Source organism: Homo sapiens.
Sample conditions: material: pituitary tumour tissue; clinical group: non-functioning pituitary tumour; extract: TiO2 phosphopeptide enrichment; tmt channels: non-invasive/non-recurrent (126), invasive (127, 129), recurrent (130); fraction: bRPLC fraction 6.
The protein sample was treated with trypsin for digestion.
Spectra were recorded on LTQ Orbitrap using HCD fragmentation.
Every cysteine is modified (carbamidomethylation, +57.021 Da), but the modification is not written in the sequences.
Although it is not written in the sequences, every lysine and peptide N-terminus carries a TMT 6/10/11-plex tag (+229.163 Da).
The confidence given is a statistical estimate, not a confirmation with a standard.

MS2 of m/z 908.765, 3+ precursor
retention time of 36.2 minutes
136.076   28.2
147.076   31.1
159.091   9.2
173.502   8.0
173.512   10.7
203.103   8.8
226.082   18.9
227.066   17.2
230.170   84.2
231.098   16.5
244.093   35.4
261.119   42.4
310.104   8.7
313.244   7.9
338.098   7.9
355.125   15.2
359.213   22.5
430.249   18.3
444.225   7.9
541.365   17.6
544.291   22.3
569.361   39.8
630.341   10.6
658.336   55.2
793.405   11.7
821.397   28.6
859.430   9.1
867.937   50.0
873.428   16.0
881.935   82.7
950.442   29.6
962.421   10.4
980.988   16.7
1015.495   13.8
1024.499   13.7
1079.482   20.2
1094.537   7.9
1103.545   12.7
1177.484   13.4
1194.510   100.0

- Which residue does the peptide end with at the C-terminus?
  Glutamine, symbol Q.

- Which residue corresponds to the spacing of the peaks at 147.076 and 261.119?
  Subtraction gives 114.043, which matches the residue mass of asparagine (N) (114.043).

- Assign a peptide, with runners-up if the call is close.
    EANNYEEDPNKPTSWTENQ (near certain)

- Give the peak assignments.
  136.076: Imm-Y | 147.076: y1 | 159.091: Imm-W | 203.103: int. TE-CO | 230.170: cleaved tag | 231.098: int. TE | 244.093: y2-NH3 | 261.119: y2 | 359.213: b1 | 430.249: b2 | 544.291: b3 | 569.361: int. PNK | 630.341: a4 | 658.336: b4 | 793.405: a5 | 821.397: b5 | 873.428: b11-NH3^2 | 881.935: b11^2 | 950.442: b6 | 962.421: y8 | 980.988: b13^2 | 1015.495: b14-H2O^2 | 1024.499: b14^2 | 1079.482: b7 | 1177.484: b8-NH3 | 1194.510: b8

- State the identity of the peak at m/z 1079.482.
  At m/z 1079.482: b7, corresponding to the first 7 residues (EANNYEE), charge 1+.